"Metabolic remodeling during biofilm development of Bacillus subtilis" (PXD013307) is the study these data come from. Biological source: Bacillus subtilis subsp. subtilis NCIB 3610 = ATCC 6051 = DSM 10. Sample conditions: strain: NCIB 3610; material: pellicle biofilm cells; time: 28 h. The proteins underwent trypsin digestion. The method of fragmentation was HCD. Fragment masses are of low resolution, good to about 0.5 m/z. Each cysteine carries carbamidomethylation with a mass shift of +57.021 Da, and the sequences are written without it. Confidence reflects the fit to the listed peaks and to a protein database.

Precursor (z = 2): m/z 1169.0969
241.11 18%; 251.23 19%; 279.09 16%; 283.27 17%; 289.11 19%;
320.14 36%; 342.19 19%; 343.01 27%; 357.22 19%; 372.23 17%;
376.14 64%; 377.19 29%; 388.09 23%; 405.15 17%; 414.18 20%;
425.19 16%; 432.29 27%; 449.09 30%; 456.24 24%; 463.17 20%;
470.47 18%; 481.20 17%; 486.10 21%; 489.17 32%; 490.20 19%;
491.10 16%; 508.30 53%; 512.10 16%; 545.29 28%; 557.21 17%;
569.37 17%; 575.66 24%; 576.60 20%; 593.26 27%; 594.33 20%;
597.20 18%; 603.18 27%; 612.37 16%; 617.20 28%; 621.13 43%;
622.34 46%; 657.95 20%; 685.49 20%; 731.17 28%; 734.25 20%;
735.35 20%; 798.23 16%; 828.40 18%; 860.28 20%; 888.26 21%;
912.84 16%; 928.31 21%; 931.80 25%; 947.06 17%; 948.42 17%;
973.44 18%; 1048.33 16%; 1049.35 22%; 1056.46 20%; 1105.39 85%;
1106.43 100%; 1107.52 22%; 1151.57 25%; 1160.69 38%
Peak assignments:
- 289.11: y3 +AAK
- 376.14: y4 +S
- 489.17: y5 +L
- 617.20: y6 +Q
- 731.17: y7 +N
- 860.28: y8 +E
- 1048.33: y10 +TS
- 1105.39: y11 +G
- 320.14: b3 +GDF
- 621.13: b6 +MGI
- 734.25: b7 +L
- 603.18: b6-H2O
- 888.26: b9-NH3
Candidates:
1) GDFMGILNGTIIGTSENQLSAAK	very strong
Molecular formula: C100H165N27O35S
Monoisotopic mass: 2336.1682 Da
Mass error: +4.7 ppm
From protein: Protein YloV (yloV, O34751)
Observed mass: 2336.179 Da